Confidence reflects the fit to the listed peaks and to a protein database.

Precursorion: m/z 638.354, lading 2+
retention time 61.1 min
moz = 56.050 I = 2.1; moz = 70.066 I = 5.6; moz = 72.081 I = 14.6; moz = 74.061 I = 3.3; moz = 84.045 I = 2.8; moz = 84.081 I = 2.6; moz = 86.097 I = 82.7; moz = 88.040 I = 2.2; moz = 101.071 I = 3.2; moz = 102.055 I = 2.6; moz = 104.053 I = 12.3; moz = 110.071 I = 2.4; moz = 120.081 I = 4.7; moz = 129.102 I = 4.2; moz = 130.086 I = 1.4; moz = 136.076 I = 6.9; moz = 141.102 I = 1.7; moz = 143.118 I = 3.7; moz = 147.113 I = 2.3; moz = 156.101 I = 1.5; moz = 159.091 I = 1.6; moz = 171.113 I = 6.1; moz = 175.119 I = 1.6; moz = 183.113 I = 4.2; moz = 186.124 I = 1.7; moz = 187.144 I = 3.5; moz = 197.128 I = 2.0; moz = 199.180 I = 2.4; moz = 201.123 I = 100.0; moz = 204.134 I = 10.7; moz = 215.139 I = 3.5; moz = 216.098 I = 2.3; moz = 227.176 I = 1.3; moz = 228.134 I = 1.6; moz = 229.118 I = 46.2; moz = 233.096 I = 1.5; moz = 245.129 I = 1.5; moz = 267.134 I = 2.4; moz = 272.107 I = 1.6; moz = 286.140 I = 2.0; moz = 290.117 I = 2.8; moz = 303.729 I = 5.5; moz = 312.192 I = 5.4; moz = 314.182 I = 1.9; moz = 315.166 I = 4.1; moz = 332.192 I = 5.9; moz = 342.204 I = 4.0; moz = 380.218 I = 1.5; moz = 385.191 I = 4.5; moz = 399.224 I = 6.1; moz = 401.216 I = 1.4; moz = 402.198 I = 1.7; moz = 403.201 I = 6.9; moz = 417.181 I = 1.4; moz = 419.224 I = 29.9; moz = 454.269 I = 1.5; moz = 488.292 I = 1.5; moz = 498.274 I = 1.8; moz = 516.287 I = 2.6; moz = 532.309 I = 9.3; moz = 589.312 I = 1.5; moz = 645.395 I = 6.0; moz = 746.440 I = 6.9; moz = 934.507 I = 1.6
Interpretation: DILGMTLISQGK (0.99)
Modifications: none; Explained intensity: 82%; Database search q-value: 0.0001; Measured neutral mass: 1274.693 Da; Order taken from the database: D1-I2
Fragment assignments: 74.061 is immonium T | 84.045 is immonium Q-17 | 84.081 is immonium K-17 | 86.097 is immonium L/I | 88.040 is a1 | 101.071 is immonium Q | 104.053 is immonium M | 129.102 is y1-18 | 130.086 is y1-17 | 143.118 is internal-LG-28 | 147.113 is y1 | 171.113 is internal-LG | 186.124 is y2-18 | 187.144 is internal-TL-28 | 197.128 is internal-TL-18 | 199.180 is internal-IL-28 | 201.123 is a2 | 204.134 is y2 | 215.139 is internal-TL | 216.098 is internal-SQ | 227.176 is internal-IL | 229.118 is b2 | 233.096 is internal-MT | 272.107 is internal-GMT-18 | 290.117 is internal-GMT | 314.182 is y3-18 | 315.166 is y3-17 | 332.192 is y3 | 342.204 is b3 | 399.224 is b4 | 401.216 is y4-18 | 402.198 is y4-17 | 403.201 is internal-LGMT | 419.224 is y4 | 532.309 is y5 | 645.395 is y6 | 746.440 is y7 | 934.507 is y9

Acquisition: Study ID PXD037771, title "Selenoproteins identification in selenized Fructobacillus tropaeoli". The sample was taken from Fructobacillus tropaeoli. Sample conditions: strain: CRL 2034; material: cell-free extract; medium: MRSf; time: 24 h growth; extract: size-exclusion chromatography selenium peak fraction, trypsin digest. Proteins were cut into peptides with trypsin. Recorded with HCD fragmentation (instrument: Q Exactive HF).